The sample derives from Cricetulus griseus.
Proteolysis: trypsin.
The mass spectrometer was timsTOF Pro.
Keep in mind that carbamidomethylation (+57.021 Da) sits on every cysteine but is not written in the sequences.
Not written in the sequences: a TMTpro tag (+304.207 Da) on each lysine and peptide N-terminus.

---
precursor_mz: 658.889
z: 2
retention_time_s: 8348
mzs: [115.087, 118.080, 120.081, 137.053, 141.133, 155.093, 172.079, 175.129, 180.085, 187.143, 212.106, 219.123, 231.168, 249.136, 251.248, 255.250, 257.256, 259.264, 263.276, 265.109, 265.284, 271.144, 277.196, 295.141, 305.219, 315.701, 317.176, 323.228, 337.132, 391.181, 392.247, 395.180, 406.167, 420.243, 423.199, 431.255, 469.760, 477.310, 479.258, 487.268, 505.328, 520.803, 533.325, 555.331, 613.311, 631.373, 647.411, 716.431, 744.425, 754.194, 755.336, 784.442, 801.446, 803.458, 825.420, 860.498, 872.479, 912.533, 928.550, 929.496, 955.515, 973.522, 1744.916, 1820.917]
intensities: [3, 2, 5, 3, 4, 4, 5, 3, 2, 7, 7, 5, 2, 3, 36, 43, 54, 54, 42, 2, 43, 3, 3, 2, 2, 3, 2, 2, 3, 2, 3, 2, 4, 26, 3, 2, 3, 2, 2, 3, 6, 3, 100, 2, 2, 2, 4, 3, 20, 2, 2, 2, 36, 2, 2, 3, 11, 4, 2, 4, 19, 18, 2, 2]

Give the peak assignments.
y2+	231.168
y8+	784.442
b1+	420.243
b2+	533.325
b4+	744.425
b5+	801.446
b6+	872.479
b7+	973.522
b7-H2O+	955.515
a1+	392.247
a2+	505.328

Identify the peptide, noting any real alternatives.
DIPNGATLLV - 0.99

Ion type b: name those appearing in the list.
b1, b2, b4, b5, b6 and b7.

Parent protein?
Succinyl-CoA:3-ketoacid-coenzyme A transferase (Oxct1, G3HHF3), residues 52 to 61 (not unique: other genes encoding it, 1).